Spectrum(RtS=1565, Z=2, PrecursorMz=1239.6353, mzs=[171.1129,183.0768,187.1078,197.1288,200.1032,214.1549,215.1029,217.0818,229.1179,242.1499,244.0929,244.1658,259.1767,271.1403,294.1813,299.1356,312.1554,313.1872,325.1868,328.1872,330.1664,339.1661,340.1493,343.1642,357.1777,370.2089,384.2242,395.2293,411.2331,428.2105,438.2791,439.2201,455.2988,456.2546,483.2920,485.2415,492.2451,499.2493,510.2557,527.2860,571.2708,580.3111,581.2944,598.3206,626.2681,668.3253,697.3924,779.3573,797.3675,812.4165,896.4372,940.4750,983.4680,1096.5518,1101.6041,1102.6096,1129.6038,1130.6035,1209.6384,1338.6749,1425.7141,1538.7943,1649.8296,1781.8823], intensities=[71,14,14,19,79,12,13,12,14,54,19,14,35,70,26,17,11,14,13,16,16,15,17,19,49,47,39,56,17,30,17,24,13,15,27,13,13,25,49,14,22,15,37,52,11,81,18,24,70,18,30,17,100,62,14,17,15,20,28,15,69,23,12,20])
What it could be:
- VAAQLDVDQISEIISVESADTFK (99%)
Calculated monoisotopic mass: 2477.2537 Da
Mass error: +0.9 ppm
Precursor neutral mass: 2477.256 Da
Peak assignments:
294.1813 y2
395.2293 y3
510.2557 y4
581.2944 y5
668.3253 y6
797.3675 y7
896.4372 y8
983.4680 y9
1096.5518 y10
1209.6384 y11
1338.6749 y12
1425.7141 y13
1538.7943 y14
1781.8823 y16
171.1129 b2
242.1499 b3
370.2089 b4
483.2920 b5
598.3206 b6
697.3924 b7
812.4165 b8
940.4750 b9
492.2451 y4-H2O
779.3573 y7-H2O
1649.8296 y15-NH3
580.3111 b6-H2O
214.1549 a3
455.2988 a5
187.1078 internal SV
200.1032 internal AQ
215.1029 internal DV
217.0818 internal SE
229.1179 internal LD
244.0929 internal DQ
271.1403 internal AAQ
312.1554 internal ISE-H2O
313.1872 internal AQL
328.1872 internal LDV
330.1664 internal ISE
343.1642 internal VDQ
357.1777 internal QLD
384.2242 internal AAQL

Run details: Proteolysis: trypsin. For these measurements the instrument was Q Exactive and fragmentation was done by HCD.